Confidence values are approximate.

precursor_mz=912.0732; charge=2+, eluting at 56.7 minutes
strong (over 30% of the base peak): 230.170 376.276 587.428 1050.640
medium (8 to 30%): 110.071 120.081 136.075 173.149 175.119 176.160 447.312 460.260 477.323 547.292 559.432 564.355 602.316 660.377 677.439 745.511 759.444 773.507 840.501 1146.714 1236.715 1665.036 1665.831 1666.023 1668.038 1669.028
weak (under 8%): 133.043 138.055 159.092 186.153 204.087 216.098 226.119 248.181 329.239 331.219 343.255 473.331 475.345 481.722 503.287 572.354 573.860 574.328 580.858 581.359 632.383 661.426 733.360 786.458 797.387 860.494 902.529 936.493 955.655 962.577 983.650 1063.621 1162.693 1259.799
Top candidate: [+229.1629]-K[+229.1629]WPLYLSTK[+229.1629] (prob. 99%)
Modifications: a TMT 6/10/11-plex tag on the N-terminus, a TMT 6/10/11-plex tag on K1 and a TMT 6/10/11-plex tag on K9; Error: -0.4 ppm; Matched intensity: 51%; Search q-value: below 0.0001; Protein: Isocitrate dehydrogenase [NADP], mitochondrial (Idh2, P54071); Location: 243-251; Organism: Mus musculus; Stretches of unproven order: P3-L4
Peak labels: y1 376.276 | y2 477.323 | y3 564.355 | y4 677.439 | y5 840.501 | y7 1050.640 | y8 1236.715 | b1 587.428 | b2 773.507 | b4 983.650 | b5 1146.714 | b5++ 573.860 | b6 1259.799 | a1 559.432 | a2 745.511 | a4 955.655 | internal PLYLS 574.328 | immonium Y 136.075 | immonium W 159.092 | tag ion 230.170

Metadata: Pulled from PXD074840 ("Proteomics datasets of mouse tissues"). The specimen is from Mus musculus. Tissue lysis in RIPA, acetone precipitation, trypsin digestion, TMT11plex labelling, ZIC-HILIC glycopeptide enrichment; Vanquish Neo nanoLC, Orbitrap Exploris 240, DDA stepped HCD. Recorded for this sample: strain: C57BL/6N; sex: male and female mixed in TMT set. Proteins were digested with trypsin. Acquired on Orbitrap Exploris 240 with HCD.